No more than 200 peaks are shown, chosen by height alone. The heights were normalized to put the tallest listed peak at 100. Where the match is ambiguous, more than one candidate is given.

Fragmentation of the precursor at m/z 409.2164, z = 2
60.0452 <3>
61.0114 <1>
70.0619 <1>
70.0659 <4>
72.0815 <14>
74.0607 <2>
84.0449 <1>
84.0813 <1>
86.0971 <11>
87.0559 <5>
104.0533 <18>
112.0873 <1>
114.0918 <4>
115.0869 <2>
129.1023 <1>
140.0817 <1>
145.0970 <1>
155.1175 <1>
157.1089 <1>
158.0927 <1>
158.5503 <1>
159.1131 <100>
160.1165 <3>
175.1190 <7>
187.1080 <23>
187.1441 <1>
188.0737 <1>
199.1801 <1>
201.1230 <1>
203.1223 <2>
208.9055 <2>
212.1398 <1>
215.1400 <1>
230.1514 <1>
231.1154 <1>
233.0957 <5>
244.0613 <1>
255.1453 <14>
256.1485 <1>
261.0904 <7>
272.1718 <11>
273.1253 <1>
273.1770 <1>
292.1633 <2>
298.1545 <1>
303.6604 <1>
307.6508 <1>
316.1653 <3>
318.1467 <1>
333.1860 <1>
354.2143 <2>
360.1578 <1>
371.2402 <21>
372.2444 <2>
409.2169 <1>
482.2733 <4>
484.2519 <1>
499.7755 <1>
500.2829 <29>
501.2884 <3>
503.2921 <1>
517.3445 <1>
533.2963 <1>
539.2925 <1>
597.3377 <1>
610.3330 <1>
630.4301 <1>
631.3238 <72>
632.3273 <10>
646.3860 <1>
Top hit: SVMEVPR [confident, 99%]
Modified residues: none | Error: +2.3 ppm | Bond coverage: 5 of 6
Matched peaks:
  60.05 a1+
  70.07 immonium P
  72.08 immonium V
  84.04 immonium E-H2O
  104.05 immonium M
  112.09 immonium R-NH3
  157.11 y1-H2O+
  158.09 y1-NH3+
  159.11 a2+
  160.12 a2+ isotope
  175.12 y1+
  187.11 b2+
  203.12 internal VM-CO
  231.12 internal VM
  233.10 internal ME-CO
  255.15 y2-NH3+
  256.15 y2-NH3+ isotope
  261.09 internal ME
  272.17 y2+
  273.18 y2+ isotope
  307.65 y5-NH3++
  316.17 y5++
  318.15 b3+
  354.21 y3-NH3+
  360.16 internal VME
  371.24 y3+
  372.24 y3+ isotope
  409.22 precursor++
  482.27 y4-H2O+
  500.28 y4+
  501.29 y4+ isotope
  631.32 y5+
  632.33 y5+ isotope
Likely co-fragmented peptide: AVRPDAIVATGR (3+), giving y3+ 333.19, y5+ 503.29, b5+ 539.29, b6+ 610.33

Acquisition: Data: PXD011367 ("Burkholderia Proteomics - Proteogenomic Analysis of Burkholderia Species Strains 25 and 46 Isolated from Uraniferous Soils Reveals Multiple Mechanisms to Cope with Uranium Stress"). The sample was prepared from Burkholderia sp. H5.7(2011). Conditions of this sample: strain: SRS-46; genome: SAMN08567954; material: cells; treatment: uranyl nitrate; dose: 1000 µM uranium; time: 1 day; medium: 4 M medium with 0.04% yeast extract. Proteolysis was carried out with trypsin. The peptides were measured on Q Exactive.